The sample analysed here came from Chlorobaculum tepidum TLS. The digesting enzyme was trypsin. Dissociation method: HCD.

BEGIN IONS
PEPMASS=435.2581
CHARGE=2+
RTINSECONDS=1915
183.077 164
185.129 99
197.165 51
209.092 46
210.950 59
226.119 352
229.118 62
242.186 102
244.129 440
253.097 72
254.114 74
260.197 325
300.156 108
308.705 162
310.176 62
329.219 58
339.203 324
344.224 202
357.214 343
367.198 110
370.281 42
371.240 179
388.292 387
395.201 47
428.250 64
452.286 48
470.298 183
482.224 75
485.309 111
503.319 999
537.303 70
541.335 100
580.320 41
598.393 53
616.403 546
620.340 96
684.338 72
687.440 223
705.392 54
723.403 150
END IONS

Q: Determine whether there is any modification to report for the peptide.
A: Yes, report cyclisation to pyroglutamate on the N-terminus.

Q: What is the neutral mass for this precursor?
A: First m/z − 1.00728, then × 2: 868.502 Da.

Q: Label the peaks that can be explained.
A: 260.197 = y2 | 388.292 = y3 | 503.319 = y4 | 616.403 = y5 | 308.705 = y5²⁺ | 687.440 = y6 | 344.224 = y6²⁺ | 183.077 = b2 | 254.114 = b3 | 367.198 = b4 | 482.224 = b5 | 723.403 = b7 | 242.186 = y2-H2O | 370.281 = y3-H2O | 485.309 = y4-H2O | 598.393 = y5-H2O | 705.392 = b7-H2O | 226.119 = a3 | 339.203 = a4 | 185.129 = internal AL | 229.118 = internal LD | 244.129 = internal DK | 300.156 = internal ALD | 357.214 = internal LDK | 428.250 = internal ALDK | 470.298 = internal LDKI

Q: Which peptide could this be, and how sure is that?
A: (-17.03)-QAALDKIK
Match confidence: firm

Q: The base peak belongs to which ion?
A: The identity of the m/z 503.319 peak is y4: the last 4 residues (DKIK), charge 1+.

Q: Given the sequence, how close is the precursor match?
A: theoretical_mz=435.2582; error=-0.2 ppm.